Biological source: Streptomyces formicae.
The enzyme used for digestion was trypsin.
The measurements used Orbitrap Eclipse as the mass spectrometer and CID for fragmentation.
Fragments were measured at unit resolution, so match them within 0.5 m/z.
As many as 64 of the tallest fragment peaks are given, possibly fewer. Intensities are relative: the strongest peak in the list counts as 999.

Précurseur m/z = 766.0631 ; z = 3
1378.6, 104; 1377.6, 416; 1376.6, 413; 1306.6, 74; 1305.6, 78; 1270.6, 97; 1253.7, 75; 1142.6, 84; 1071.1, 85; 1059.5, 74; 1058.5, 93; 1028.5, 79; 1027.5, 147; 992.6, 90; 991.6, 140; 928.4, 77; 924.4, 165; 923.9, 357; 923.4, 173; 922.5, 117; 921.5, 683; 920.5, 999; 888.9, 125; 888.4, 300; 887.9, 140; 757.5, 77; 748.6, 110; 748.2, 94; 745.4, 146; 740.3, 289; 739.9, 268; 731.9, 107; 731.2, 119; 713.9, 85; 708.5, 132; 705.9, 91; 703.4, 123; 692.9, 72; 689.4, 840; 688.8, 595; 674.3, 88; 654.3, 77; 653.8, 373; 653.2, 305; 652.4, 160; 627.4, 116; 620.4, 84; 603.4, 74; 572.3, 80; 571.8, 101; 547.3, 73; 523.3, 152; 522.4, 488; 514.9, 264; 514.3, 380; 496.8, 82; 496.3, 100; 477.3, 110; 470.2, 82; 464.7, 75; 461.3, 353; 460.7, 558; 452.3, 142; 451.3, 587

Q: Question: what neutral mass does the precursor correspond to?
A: It comes to 2295.167 Da, via (m/z − 1.00728) × 3.

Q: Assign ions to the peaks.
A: 920.5 is y5, 921.5 is y5 iso1, 688.8 is b11^2, 451.3 is y1, 460.7 is y5^2, 522.4 is y2, 1377.6 is b11 iso1, 1376.6 is b11, 514.3 is b8^2, 653.8 is b10^2, 923.9 is b15^2, 888.4 is b14^2, 523.3 is y2 iso1, 1027.5 is b8, 452.3 is y1 iso1, 991.6 is y6, 708.5 is y3, 703.4 is b4, 477.3 is b2, 571.8 is b9^2, 496.3 is y6^2, 992.6 is y6 iso1, 1142.6 is b9, 1028.5 is b8 iso1, 1305.6 is b10, 928.4 is b7, 464.7 is b7^2, 1306.6 is b10 iso1

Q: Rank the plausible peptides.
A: [TMTpro]-GDPEGPAVDYAPDWAK[TMTpro]
Confidence: very strong

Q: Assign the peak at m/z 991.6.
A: For m/z 991.6, the assignment is y6: the last 6 residues (APDWAK), charge 1+.

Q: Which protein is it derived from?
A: Transcriptional regulator, PadR family (KY5_5407c, A0A291QG53), residues 288 to 303.

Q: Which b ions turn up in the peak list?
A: b2, b4, b7, b8, b9, b10, b11, b14 and b15.

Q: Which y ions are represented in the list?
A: y1, y2, y3, y5 and y6.